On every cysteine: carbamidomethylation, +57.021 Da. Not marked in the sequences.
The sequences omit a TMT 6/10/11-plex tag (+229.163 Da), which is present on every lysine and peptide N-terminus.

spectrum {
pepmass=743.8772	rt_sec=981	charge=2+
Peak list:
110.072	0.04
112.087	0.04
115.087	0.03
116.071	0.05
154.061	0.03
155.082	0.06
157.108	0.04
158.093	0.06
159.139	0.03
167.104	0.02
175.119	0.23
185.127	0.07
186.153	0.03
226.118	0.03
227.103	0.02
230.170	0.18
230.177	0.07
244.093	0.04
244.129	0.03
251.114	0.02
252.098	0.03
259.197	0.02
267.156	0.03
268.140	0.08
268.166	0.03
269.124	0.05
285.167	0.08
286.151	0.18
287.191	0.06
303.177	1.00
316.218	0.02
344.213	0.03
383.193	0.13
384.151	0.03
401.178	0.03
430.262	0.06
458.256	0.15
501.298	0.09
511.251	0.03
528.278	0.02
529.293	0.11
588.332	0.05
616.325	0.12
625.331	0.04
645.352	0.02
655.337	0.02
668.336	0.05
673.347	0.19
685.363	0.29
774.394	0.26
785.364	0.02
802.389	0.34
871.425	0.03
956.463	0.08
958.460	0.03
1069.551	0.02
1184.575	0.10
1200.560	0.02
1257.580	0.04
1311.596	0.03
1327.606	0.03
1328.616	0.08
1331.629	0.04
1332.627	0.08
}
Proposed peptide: GGNASGEPGLDQR - 99%
Modifications: only the fixed ones | Chemical formula: C57[13C]4H100N19[15N]O23 | Theoretical neutral mass: 1485.7375 Da | Error: +1.6 ppm | Protein's organism: Homo sapiens | Observed mass: 1485.740 Da | Order not shown by the fragments: P8-G9
Peak annotations:
303.177  y(2)
802.389  b(7)
685.363  y(6)
774.394  a(7)
175.119  y(1)
673.347  b(6)
230.170  intact tag
286.151  y(2)-NH3
458.256  b(3)
383.193  internal PGLD
616.325  b(5)
529.293  b(4)
1184.575  b(11)
501.298  a(4)
285.167  y(2)-H2O
956.463  b(9)
430.262  a(3)
155.082  internal PG
158.093  y(1)-NH3
287.191  b(1)
588.332  a(5)
668.336  y(6)-NH3
112.087  immonium R-NH3
244.093  internal DQ
157.108  y(1)-H2O
268.166  internal PGL
401.178  y(3)-NH3
344.213  b(2)
958.460  y(9)
511.251  internal PGLDQ
871.425  y(8)
1200.560  y(12)
645.352  a(6)
316.218  a(2)
1069.551  b(10)
259.197  a(1)
227.103  internal EP
655.337  b(6)-H2O
785.364  b(7)-NH3

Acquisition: Sample species: Homo sapiens. Sample conditions: run type: fraction series; material: cells; fraction: 1. The digest was prepared with trypsin. Fragmentation was carried out by HCD, with Q Exactive HF as the instrument.